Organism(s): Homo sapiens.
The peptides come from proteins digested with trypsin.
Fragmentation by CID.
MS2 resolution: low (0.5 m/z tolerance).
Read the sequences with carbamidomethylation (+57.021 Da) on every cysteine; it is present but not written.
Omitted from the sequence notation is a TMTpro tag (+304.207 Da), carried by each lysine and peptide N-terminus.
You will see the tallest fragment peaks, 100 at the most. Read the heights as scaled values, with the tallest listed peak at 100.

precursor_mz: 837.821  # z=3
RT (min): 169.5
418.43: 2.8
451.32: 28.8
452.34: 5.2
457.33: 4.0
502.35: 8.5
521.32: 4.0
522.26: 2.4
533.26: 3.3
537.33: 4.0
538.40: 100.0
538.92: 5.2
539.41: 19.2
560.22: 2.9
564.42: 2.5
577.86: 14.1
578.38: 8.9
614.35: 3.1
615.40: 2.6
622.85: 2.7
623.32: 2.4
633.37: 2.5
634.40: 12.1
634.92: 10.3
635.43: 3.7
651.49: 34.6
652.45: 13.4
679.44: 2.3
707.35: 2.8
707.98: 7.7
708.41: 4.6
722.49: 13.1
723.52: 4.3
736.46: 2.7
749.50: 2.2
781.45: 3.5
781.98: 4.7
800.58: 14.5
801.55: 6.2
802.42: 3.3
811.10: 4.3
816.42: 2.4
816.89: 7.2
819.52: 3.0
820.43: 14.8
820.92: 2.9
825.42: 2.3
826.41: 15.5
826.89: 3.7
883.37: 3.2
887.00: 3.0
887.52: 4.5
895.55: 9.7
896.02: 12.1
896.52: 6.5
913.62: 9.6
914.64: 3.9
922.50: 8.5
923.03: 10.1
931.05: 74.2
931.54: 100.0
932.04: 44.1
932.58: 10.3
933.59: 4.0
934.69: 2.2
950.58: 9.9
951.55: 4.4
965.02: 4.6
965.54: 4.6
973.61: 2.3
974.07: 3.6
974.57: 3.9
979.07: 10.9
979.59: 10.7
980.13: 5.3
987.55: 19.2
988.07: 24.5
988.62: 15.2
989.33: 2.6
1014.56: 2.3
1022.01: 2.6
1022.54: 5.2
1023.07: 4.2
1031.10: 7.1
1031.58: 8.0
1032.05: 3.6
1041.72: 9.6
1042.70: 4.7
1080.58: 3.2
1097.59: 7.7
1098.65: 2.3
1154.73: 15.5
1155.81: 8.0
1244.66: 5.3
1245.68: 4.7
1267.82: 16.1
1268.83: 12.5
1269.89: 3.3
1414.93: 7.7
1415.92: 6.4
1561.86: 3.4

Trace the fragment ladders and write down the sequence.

In neutral form, the 3+ precursor at m/z 837.821 has a mass of 2510.441 Da.

y ladder from the C-terminus, baseline water + proton = 19.018:
y1 451.32: +432.30 = K(+304.21)
y2 538.40: +87.08 = S
y3 651.49: +113.09 = L/I
y4 722.49: +71.00 = A
y6 950.58: +228.09 = possibly D + L/I, or E + V, or M + P, or N + N
y7 1097.59: +147.01 = a gap consistent with F, or M(+15.99)
y8 1244.66: +147.07 = F
Subtracting the last y ion from MH+: 1266.79 = an unread stretch

b series | from N-terminus | start H+ (1.007):
b1 418.43: +417.42 = L/I with the terminal +304.21
b2 533.26: +114.83 = D
b ion 800.58: +267.32 = an unread stretch
b ion 913.62: +113.04 = L/I
b ion 1041.72: +128.10 = Q
b ion 1154.73: +113.01 = L/I
b ion 1267.82: +113.09 = L/I
b ion 1414.93: +147.11 = F
b ion 1561.86: +146.93 = a gap consistent with F, or M(+15.99)

That gives LD[267.32 Da]LQLLF[146.93 Da][228.09 Da]ALSK; these steps do not settle the rest. L = Leu or Ile.

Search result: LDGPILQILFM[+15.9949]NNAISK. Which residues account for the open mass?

GPI accounts for the 267.32 gap (calc. 267.158).
M[+15.9949] accounts for the 146.93 gap (calc. 147.035).
NN accounts for the 228.09 gap (calc. 228.086).
The whole peptide comes to 2510.443 Da, against 2510.441 measured.

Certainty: 0.99
Interpreted peaks: 538.40 is y2, 931.05 is b14^2, 651.49 is y3, 451.32 is y1, 987.55 is b15^2, 1267.82 is b9, 1154.73 is b8, 800.58 is b5, 577.86 is b8^2, 652.45 is y3+i, 722.49 is y4, 1268.83 is b9+i, 634.40 is b9^2 or y3-NH3, 950.58 is y6, 895.55 is b13^2 or b6-H2O, 913.62 is b6, 1041.72 is b7, 922.50 is b14-H2O^2 or b14-NH3^2, 1155.81 is b8+i, 1097.59 is y7, 707.98 is b10^2, 1414.93 is b10, 1031.10 is b16^2, 1415.92 is b10+i, 801.55 is b5+i, 1244.66 is y8, 452.34 is y1+i, 1245.68 is y8+i, 1042.70 is b7+i, 951.55 is y6+i, 723.52 is y4+i, 914.64 is b6+i, 781.45 is b11^2, 1561.86 is b11, 533.26 is b2, 1080.58 is y7-NH3, 819.52 is y5-NH3, 418.43 is b1, 622.85 is y8^2, 679.44 is y9^2, 1098.65 is y7+i